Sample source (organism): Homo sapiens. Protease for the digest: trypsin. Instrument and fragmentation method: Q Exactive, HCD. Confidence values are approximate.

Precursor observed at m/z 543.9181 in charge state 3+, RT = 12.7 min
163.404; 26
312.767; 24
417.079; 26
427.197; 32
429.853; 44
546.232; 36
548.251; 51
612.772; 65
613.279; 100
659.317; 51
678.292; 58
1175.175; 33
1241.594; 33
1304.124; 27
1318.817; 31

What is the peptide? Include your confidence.
RMEELH(+57.02)NQEMQK (confidence 90%)

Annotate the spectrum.
612.77 [b9 2+], 678.29 [b10 2+], 548.25 [b8 2+], 659.32 [b5], 546.23 [b4], 427.20 [b6 2+]